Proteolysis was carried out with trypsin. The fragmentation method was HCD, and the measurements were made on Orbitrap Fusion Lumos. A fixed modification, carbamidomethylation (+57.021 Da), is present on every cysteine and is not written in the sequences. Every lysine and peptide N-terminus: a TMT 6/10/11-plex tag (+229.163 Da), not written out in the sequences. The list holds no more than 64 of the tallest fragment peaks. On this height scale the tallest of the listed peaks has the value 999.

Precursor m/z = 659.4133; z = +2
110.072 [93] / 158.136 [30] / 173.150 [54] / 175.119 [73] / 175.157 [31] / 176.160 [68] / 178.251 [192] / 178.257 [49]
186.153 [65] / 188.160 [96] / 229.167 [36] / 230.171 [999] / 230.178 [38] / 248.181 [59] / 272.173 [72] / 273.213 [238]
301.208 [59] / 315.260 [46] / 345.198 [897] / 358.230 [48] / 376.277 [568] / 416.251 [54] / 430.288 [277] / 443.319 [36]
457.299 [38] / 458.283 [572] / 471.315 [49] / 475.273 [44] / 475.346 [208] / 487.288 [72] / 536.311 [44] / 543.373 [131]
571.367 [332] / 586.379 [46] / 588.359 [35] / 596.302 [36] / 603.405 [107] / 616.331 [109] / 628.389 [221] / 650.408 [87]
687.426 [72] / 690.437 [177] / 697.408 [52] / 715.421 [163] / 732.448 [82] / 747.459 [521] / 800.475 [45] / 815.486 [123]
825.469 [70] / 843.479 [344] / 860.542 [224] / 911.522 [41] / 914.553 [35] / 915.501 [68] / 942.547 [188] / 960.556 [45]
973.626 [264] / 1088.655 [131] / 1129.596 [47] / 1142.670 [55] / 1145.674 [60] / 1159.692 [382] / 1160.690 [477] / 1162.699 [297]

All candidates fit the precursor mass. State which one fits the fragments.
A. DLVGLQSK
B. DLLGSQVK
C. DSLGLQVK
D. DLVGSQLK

Answer: B, DLLGSQVK. b and y ions matched in the spectrum: 6 for A, 14 for B, 8 for C and 6 for D.

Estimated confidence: near certain
Peak annotations:
376.277  y(1)
475.346  y(2)
603.405  y(3)
690.437  y(4)
747.459  y(5)
860.542  y(6)
973.626  y(7)
345.198  b(1)
458.283  b(2)
571.367  b(3)
628.389  b(4)
715.421  b(5)
843.479  b(6)
942.547  b(7)
586.379  y(3)-17
697.408  b(5)-18
825.469  b(6)-18
430.288  a(2)
543.373  a(3)
687.426  a(5)
815.486  a(6)
914.553  a(7)
650.408  parent-18^2
230.171  whole tag